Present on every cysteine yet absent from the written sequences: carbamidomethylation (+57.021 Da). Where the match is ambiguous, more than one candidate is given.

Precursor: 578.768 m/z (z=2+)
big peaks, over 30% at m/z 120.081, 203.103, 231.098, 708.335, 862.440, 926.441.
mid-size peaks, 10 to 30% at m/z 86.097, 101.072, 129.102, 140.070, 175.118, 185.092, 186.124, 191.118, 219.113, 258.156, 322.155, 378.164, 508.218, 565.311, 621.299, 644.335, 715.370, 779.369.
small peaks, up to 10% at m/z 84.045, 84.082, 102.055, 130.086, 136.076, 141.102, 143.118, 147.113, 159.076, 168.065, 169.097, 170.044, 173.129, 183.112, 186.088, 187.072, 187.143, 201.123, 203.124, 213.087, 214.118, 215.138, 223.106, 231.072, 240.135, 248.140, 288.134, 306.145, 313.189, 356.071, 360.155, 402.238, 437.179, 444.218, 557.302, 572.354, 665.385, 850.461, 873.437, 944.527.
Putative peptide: TEFASLADM[Oxidation]R (near certain, 99%)
PTMs: oxidation on M9; Formula: C48H77N13O18S; Observed mass: 1155.521 Da; Order not fixed by the main ion series: T1-E2
Annotated peaks: 84.05 Imm-E-H2O | 86.10 Imm-L/I | 102.06 Imm-E | 120.08 Imm-F | 159.08 int(AS) | 173.13 int(SL-CO) | 175.12 y1 | 183.11 int(SL-H2O) | 187.07 int(AD) | 191.12 int(FA-CO) | 201.12 int(SL) | 203.10 a2 | 213.09 b2-H2O | 219.11 int(FA) | 231.10 b2 | 258.16 y2-CH4SO | 288.13 int(FAS-H2O) | 306.15 int(FAS) | 322.16 y2 | 360.16 b3-H2O | 378.16 b3 | 437.18 y3 | 444.22 y4-CH4SO | 508.22 y4 | 557.30 y5-CH4SO | 621.30 y5 | 644.34 y6-CH4SO | 708.34 y6 | 715.37 y7-CH4SO | 779.37 y7 | 862.44 y8-CH4SO | 926.44 y8

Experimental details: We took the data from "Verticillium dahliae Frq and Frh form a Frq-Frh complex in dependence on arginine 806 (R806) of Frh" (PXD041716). Material from Verticillium dahliae JR2 was analysed. Sample details: strain: JR2; material: mycelium; medium: simulated xylem medium; time: 2 days; extract: GFP pull-down eluate. Peptides were produced with trypsin as the protease. MS used: Q Exactive HF. The software merged each recognised isotope cluster into one peak at charge 1.